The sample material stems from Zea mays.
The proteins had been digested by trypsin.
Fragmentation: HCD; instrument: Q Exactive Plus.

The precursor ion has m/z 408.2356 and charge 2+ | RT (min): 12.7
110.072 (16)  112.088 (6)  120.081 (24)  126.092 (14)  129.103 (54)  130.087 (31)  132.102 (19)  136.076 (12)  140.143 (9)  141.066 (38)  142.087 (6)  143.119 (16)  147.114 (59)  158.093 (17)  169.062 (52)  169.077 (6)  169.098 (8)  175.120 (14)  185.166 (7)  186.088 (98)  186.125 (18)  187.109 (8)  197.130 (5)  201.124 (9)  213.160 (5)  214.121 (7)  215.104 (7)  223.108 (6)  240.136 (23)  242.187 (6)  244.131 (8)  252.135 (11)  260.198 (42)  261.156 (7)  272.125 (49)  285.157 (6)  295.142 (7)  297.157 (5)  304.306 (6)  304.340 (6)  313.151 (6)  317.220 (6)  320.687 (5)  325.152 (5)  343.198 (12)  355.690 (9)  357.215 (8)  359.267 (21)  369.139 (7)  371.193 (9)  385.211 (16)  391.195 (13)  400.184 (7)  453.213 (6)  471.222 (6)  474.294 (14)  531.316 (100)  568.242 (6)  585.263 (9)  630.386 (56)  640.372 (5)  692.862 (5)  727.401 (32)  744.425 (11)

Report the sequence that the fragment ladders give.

Converting the precursor at m/z 408.2356 (2+) to neutral mass gives 814.457 Da.

With water plus a proton (19.018) as the starting point, the y ladder from the C-terminus reads:
y1 147.114: +128.096 = K
y2 260.198: +113.084 = L/I
y3 359.267: +99.069 = V
y4 474.294: +115.027 = D
y5 531.316: +57.022 = G
y6 630.386: +99.070 = V
y7 744.425: +114.039 = N
MH+ - last y ion: 71.04 = A

b ions: N-terminus first, starting mass one proton (1.007):
b2 186.088: +185.081 = maybe A + N, or G + Q; order not shown
b3 285.157: +99.069 = V

The assignment is ANVGDVLK, and calculation gives its mass as 814.455 Da. Note that the steps do not separate L from I.

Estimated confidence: confident, 99%
Assigned peaks: 129.103 y1-H2O+; 130.087 y1-NH3+; 147.114 y1+; 158.093 a2+; 169.062 b2-NH3+; 185.166 VL-CO internal; 186.088 b2+; 186.125 NV-CO internal; 187.109 DV-CO internal; 213.160 VL internal; 214.121 NV internal; 215.104 DV internal; 242.187 y2-H2O+; 260.198 y2+; 272.125 VGD internal; 285.157 b3+; 325.152 b4-NH3+; 359.267 y3+; 371.193 VGDV internal; 385.211 GDVL internal; 474.294 y4+; 531.316 y5+; 630.386 y6+; 727.401 y7-NH3+; 744.425 y7+